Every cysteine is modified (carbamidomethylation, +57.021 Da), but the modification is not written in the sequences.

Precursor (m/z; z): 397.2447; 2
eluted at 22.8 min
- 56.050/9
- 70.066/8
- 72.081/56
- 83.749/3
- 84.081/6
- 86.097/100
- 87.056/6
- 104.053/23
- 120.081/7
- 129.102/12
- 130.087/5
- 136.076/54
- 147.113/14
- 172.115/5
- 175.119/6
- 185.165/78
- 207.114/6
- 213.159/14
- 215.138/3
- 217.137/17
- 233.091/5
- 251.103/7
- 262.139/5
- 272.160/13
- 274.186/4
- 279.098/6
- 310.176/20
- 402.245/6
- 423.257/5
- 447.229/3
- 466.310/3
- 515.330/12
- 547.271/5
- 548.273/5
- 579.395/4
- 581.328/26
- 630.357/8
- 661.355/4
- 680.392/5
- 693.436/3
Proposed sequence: LVSAIYK 98%
Formula: C38H64N8O10; Precursor mass error: +0.4 ppm; Bond coverage: 5 of 6; Neutral mass: 792.475 Da
Fragment assignments:
86.097	Imm-L/I
185.165	a2
72.081	Imm-V
136.076	Imm-Y
581.328	y5
310.176	y2
213.159	b2
147.113	y1
272.160	internal-SAI
129.102	y1-H2O
84.081	Imm-K-NH3
130.087	y1-NH3
680.392	y6
423.257	y3

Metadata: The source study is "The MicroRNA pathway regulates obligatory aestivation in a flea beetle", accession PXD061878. Source organism: Psylliodes chrysocephalus. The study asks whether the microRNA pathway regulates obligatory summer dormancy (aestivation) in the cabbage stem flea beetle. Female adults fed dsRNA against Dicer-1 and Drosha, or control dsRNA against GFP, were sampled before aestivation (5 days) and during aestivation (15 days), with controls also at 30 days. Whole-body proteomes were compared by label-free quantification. The sample: material: whole body, adult females (pool of 4). Digestion protease: trypsin. Fragmentation by HCD; spectra measured on Q Exactive.